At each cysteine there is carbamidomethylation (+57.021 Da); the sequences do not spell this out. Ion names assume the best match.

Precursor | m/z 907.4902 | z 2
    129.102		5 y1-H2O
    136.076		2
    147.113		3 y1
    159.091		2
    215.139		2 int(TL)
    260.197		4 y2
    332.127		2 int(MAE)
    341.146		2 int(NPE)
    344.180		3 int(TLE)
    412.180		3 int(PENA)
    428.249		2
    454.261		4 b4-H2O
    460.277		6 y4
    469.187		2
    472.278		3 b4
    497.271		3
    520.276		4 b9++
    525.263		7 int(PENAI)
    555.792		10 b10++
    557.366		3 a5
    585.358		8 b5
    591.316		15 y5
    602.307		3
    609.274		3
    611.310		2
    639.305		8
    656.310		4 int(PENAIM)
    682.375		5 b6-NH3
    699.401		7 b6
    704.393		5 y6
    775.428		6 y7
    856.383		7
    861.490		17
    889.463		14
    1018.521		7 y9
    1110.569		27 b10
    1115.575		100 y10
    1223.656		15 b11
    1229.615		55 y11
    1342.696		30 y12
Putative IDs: {"KTLEINPENAIMAELK": 0.99}
Monoisotopic mass: 1812.9655 Da; Share of listed intensity explained: 84%; Backbone bonds with an ion: 10 of 15; From protein: Histidine kinase/HSP90-like ATPase domain-containing protein (PPAR00522_LOCUS4329, A0A7S0YC02); Residues: 601-616; Neutral mass: 1812.966 Da; Residues whose order the peaks leave open: K1-E4, E8-N9, A13-E14

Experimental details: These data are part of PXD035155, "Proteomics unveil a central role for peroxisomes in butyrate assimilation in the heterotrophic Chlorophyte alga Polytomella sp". This sample is of Polytomella sp. SAG 198.80 origin. The study asks which metabolic pathways let the non-photosynthetic green alga Polytomella sp. assimilate butyrate, a volatile fatty acid found in dark fermentation effluents. Cells were grown on acetate or butyrate at 1 gC/L, sampled in exponential phase and compared by label-free quantitative proteomics, with three biological replicates per carbon source. Sample conditions: strain: SAG 198.80; material: cells; medium: HBP medium with butyrate (1 gC/L); time: exponential growth phase. Digestion enzyme: trypsin. What were the spectra measured on? Q Exactive HF.